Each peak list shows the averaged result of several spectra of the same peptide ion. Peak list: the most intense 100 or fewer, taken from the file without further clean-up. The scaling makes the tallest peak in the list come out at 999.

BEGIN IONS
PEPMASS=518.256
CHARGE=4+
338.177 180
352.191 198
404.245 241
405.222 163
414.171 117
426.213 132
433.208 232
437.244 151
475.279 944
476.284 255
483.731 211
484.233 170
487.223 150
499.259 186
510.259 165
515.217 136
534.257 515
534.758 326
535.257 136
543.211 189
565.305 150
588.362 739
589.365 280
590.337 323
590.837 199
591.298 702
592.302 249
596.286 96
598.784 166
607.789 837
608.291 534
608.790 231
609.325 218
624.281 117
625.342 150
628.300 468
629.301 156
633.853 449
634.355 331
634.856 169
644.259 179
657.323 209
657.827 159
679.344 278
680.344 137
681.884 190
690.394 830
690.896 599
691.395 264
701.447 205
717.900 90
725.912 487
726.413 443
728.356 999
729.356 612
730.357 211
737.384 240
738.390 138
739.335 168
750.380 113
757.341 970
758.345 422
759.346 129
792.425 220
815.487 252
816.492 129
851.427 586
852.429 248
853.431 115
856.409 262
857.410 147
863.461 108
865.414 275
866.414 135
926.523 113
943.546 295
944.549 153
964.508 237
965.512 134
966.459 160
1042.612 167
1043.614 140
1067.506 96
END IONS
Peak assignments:
y(3) +MVR: 405.222
y(4) +W: 591.298
y(5) +H: 728.356
y(6) +H: 865.414
y(6)++: 433.208
y(7) +T: 966.459
y(7)++: 483.731
y(8) +T: 1067.506
y(8)++: 534.257
y(9)++ +F: 607.789
y(10)++ +V: 657.323
b(3) +LTH: 352.191
b(4) +F: 499.259
b(5) +E: 628.300
b(6) +E: 757.341
b(7) +V: 856.409
y(9)-H2O++: 598.784
b(6)-H2O: 739.335
a(6): 729.356
internal HFE: 414.171
internal FTTH: 487.223
internal THFE: 515.217
internal HFEE: 543.211
y(7)++ M+1: 484.233
y(8)++ M+1: 534.758
y(8)++ M+2: 535.257
y(4) M+1: 592.302
y(9)++ M+1: 608.291
y(9)++ M+2: 608.790
b(5) M+1: 629.301
y(10)++ M+1: 657.827
a(6) M+1: 730.357
b(6) M+1: 758.345
b(6) M+2: 759.346
b(7) M+1: 857.410
y(6) M+1: 866.414
Call: LTHFEEVFTTHHWMVR, probability 99%
Molecular formula: C96H136N26O24S
Matched intensity: 47%
Order not fixed by the main ion series: L1-H3, M14-R16

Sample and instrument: The sample was obtained from Zea mays. Fragmented by CID.